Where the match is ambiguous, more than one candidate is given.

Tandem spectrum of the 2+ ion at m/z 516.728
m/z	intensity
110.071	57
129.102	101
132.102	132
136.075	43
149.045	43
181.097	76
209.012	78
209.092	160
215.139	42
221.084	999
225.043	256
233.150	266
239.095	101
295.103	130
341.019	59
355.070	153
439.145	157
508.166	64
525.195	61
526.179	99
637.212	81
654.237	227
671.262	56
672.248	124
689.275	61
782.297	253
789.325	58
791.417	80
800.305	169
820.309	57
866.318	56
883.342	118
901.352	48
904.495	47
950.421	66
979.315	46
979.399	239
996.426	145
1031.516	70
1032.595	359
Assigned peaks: 132.102 y1+ | 233.150 y2+ | 672.248 b6+ | 800.305 b7+ | 901.352 b8+ | 215.139 y2-H2O+ | 789.325 y7-H2O+ | 209.092 b2-NH3+ | 439.145 b4-NH3+ | 525.195 b5-H2O+ | 526.179 b5-NH3+ | 654.237 b6-H2O+ | 782.297 b7-H2O+ | 883.342 b8-H2O+
Proposed peptides:
1. QPDDSEQTL [90%]
Mods: none; Molecular formula: C41H65N11O20; Theoretical neutral mass: 1031.4407 Da; Explained intensity: 35%; Residues the ladder does not order: Q1-E6

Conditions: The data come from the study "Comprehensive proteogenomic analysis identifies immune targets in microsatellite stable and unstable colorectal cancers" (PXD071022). Source organism: Homo sapiens. Sample conditions: material: primary tumor tissue (rectum); clinical group: rectum adenocarcinoma; extract: HLA class I peptides (W6/32 immunoprecipitation). The experiment did not involve protease digestion of the sample. Acquisition instrument: Orbitrap Ascend.